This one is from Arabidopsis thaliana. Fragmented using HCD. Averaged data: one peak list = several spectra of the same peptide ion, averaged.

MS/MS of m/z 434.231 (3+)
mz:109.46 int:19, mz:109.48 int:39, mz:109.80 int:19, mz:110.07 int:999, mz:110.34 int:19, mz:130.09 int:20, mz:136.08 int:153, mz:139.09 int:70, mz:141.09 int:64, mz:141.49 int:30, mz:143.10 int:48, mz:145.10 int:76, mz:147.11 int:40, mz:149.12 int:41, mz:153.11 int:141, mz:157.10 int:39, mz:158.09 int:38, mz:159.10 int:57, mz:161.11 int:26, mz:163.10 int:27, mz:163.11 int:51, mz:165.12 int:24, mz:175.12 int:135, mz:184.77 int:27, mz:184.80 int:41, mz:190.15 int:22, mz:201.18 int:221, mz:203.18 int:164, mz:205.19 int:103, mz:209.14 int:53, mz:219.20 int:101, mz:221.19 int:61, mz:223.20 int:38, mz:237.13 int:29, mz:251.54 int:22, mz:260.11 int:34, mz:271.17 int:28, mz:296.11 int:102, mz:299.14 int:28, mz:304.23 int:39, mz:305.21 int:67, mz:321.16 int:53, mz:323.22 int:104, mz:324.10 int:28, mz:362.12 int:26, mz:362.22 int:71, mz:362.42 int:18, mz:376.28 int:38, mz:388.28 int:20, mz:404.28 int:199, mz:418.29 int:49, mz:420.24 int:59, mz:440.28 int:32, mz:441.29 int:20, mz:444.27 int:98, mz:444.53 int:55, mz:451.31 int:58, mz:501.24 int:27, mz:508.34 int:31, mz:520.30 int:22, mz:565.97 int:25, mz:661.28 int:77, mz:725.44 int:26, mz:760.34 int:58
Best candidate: [iTRAQ8plex]-VHVC[Carbamidomethyl]YYR (99%)
Theoretical neutral mass: 1299.6701 Da; Matched intensity: 41%; Bond coverage: 5 of 6; Order taken from the database: none
Ions assigned:
mz:109.46 int:19 <?>, mz:109.48 int:39 <?>, mz:109.80 int:19 <?>, mz:110.07 int:999 <imm. H>, mz:110.34 int:19 <?>, mz:130.09 int:20 <?>, mz:136.08 int:153 <imm. Y>, mz:139.09 int:70 <?>, mz:141.09 int:64 <?>, mz:141.49 int:30 <?>, mz:143.10 int:48 <?>, mz:145.10 int:76 <?>, mz:147.11 int:40 <?>, mz:149.12 int:41 <?>, mz:153.11 int:141 <?>, mz:157.10 int:39 <?>, mz:158.09 int:38 <y1-NH3>, mz:159.10 int:57 <?>, mz:161.11 int:26 <?>, mz:163.10 int:27 <?>, mz:163.11 int:51 <?>, mz:165.12 int:24 <?>, mz:175.12 int:135 <y1>, mz:184.77 int:27 <?>, mz:184.80 int:41 <?>, mz:190.15 int:22 <?>, mz:201.18 int:221 <?>, mz:203.18 int:164 <?>, mz:205.19 int:103 <?>, mz:209.14 int:53 <?>, mz:219.20 int:101 <?>, mz:221.19 int:61 <?>, mz:223.20 int:38 <?>, mz:237.13 int:29 <?>, mz:251.54 int:22 <?>, mz:260.11 int:34 <?>, mz:271.17 int:28 <b2++>, mz:296.11 int:102 <?>, mz:299.14 int:28 <?>, mz:304.23 int:39 <?>, mz:305.21 int:67 <cleaved tag>, mz:321.16 int:53 <y2-NH3>, mz:323.22 int:104 <?>, mz:324.10 int:28 <?>, mz:362.12 int:26 <?>, mz:362.22 int:71 <?>, mz:362.42 int:18 <?>, mz:376.28 int:38 <a1>, mz:388.28 int:20 <?>, mz:404.28 int:199 <b1>, mz:418.29 int:49 <?>, mz:420.24 int:59 <?>, mz:440.28 int:32 <?>, mz:441.29 int:20 <?>, mz:444.27 int:98 <?>, mz:444.53 int:55 <?>, mz:451.31 int:58 <?>, mz:501.24 int:27 <y3>, mz:508.34 int:31 <?>, mz:520.30 int:22 <?>, mz:565.97 int:25 <?>, mz:661.28 int:77 <y4>, mz:725.44 int:26 <?>, mz:760.34 int:58 <y5>